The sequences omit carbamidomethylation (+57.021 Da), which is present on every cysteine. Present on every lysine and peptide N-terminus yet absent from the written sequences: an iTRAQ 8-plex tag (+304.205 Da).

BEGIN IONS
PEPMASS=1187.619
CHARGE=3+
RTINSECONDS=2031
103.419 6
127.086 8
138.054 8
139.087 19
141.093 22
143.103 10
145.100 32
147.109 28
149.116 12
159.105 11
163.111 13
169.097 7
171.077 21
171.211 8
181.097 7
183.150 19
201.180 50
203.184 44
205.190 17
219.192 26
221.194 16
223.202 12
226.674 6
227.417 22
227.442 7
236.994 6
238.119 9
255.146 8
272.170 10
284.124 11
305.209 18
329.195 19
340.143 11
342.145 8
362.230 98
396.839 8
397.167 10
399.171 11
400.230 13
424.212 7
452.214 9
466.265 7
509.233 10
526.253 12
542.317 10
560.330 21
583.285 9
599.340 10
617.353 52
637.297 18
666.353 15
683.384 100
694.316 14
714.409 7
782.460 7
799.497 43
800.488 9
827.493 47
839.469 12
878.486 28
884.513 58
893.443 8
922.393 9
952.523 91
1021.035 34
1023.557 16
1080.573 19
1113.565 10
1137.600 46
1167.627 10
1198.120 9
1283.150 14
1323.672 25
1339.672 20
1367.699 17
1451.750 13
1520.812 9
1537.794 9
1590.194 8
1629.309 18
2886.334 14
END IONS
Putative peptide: GPTGPIGP(+15.99)P(+15.99)GPAGQP(+15.99)GDKGEGGAP(+15.99)GVP(+15.99)GIAGPR, 0.70
Ions assigned: 272.170 (y2); 329.195 (y3); 400.230 (y4); 683.384 (y7); 782.460 (y8); 839.469 (y9); 952.523 (y10); 1023.557 (y11); 1080.573 (y12); 1137.600 (y13); 1323.672 (y15); 878.486 (y16 2+); 1021.035 (y19 2+); 1113.565 (y21 2+); 1367.699 (y27 2+); 362.230 (b1); 560.330 (b3); 617.353 (b4); 714.409 (b5); 827.493 (b6); 884.513 (b7); 1167.627 (b10); 1520.812 (b14); 255.146 (y2-NH3); 666.353 (y7-NH3); 542.317 (b3-H2O); 599.340 (b4-H2O); 799.497 (a6); 169.097 (int. PA); 171.077 (int. GP(+15.99)); 284.124 (int. GP(+15.99)P(+15.99)); 452.214 (int. P(+15.99)P(+15.99)GPA); 466.265 (int. PTGPI); 509.233 (int. P(+15.99)P(+15.99)GPAG)

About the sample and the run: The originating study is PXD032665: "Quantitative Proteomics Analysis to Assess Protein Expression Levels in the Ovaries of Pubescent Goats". Organism of origin: Capra hircus. Peptides were generated by digestion with trypsin. Measurements were performed with Q Exactive HF as the instrument.